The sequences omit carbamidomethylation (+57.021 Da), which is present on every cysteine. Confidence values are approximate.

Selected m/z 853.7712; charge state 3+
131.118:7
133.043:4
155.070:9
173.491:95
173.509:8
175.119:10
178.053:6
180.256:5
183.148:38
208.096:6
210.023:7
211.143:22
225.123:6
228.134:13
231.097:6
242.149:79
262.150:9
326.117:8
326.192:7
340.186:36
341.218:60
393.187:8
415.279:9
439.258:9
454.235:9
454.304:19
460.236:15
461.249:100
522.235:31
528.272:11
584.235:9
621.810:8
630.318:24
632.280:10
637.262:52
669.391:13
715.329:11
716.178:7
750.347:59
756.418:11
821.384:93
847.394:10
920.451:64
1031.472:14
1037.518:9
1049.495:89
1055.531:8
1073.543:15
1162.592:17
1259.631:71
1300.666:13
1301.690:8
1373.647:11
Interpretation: IQVISQSSTELNPIEVAIDEMSR
Est. probability: 0.99
Molecular formula: C108H183N29O40S
Theoretical neutral mass: 2558.2898 Da
Error: +0.8 ppm
Share of listed intensity explained: 70%
Bond coverage: 17 of 22
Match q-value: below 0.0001
Protein match: Dedicator of cytokinesis protein 10 (Dock10, Q8BZN6)
Residues: 2016-2038
Organism: Mus musculus
Observed mass: 2558.292 Da
Order taken from the database: I1-Q2, S5-Q6, S8-E10, L11-N12
Fragment ions:
131.118:7 "unknown"
133.043:4 "unknown"
155.070:9 "unknown"
173.491:95 "unknown"
173.509:8 "unknown"
175.119:10 "y1"
178.053:6 "unknown"
180.256:5 "unknown"
183.148:38 "int PI-CO"
208.096:6 "unknown"
210.023:7 "unknown"
211.143:22 "int PI"
225.123:6 "b2-NH3"
228.134:13 "int QV"
231.097:6 "int TE"
242.149:79 "b2"
262.150:9 "y2"
326.117:8 "unknown"
326.192:7 "unknown"
340.186:36 "int PIE"
341.218:60 "b3"
393.187:8 "y3"
415.279:9 "unknown"
439.258:9 "int PIEV"
454.235:9 "unknown"
454.304:19 "b4"
460.236:15 "unknown"
461.249:100 "unknown"
522.235:31 "y4"
528.272:11 "unknown"
584.235:9 "unknown"
621.810:8 "y11-NH3(2+)"
630.318:24 "y11(2+)"
632.280:10 "unknown"
637.262:52 "y5"
669.391:13 "b6"
715.329:11 "unknown"
716.178:7 "unknown"
750.347:59 "y6"
756.418:11 "b7"
821.384:93 "y7"
847.394:10 "unknown"
920.451:64 "y8"
1031.472:14 "y9-H2O"
1037.518:9 "unknown"
1049.495:89 "y9"
1055.531:8 "b10-H2O"
1073.543:15 "b10"
1162.592:17 "y10"
1259.631:71 "y11"
1300.666:13 "b12"
1301.690:8 "unknown"
1373.647:11 "unknown"

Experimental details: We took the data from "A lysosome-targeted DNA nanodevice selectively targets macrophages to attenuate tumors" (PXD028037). Organism of origin: Mus musculus. Protease used: trypsin. These are HCD spectra acquired on Orbitrap Fusion Lumos.